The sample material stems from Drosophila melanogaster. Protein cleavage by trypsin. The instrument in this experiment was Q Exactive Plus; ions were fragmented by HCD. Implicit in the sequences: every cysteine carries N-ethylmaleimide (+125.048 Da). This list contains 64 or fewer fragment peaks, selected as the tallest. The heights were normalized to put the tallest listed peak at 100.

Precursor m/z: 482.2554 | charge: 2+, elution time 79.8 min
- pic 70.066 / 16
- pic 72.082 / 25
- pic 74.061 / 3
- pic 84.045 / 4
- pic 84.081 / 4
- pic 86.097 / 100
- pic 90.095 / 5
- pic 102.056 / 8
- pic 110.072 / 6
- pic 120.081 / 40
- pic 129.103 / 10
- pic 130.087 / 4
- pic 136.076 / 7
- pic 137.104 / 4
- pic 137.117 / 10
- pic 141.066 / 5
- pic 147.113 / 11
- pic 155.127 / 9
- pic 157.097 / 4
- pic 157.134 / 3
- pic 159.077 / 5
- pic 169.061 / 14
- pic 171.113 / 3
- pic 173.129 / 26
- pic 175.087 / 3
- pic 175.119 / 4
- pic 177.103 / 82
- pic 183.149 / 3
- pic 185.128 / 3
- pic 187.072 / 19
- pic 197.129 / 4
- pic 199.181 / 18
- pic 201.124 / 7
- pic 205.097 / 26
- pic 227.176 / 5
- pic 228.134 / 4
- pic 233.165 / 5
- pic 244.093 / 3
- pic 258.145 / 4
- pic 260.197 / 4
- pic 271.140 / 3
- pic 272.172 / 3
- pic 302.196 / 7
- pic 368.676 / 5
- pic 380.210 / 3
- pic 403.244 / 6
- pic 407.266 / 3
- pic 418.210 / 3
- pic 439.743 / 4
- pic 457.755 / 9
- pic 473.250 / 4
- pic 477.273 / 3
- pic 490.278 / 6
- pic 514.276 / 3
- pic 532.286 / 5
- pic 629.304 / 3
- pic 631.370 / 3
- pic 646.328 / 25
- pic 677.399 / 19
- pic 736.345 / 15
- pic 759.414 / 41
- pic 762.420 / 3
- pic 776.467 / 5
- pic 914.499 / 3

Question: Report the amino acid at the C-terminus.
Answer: That is lysine (K).

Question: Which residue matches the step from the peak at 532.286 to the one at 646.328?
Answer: The distance between the peaks is 114.042, which fits the residue mass of asparagine (N), 114.043.

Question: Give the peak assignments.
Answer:
y1 +K[+8.0142]: 155.13
y2 +F: 302.20
y3 +T: 403.24
y4 +E: 532.29
y5 +N: 646.33
y6 +L: 759.41
y6(2+): 380.21
b2 +GF: 205.10
y1-H2O: 137.12
y4-H2O: 514.28
y5-NH3: 629.30
a2: 177.10
parent-H2O(2+): 473.25
int LN: 228.13
int NE: 244.09
Imm-T: 74.06
Imm-E-H2O: 84.05
Imm-L/I: 86.10
Imm-E: 102.06
Imm-F: 120.08

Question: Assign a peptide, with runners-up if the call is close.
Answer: GFLNETFK[+8.0142], 99%

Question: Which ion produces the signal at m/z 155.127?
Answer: For m/z 155.127, the assignment is y1: the last residue (K), charge 1+.

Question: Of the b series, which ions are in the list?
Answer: b2.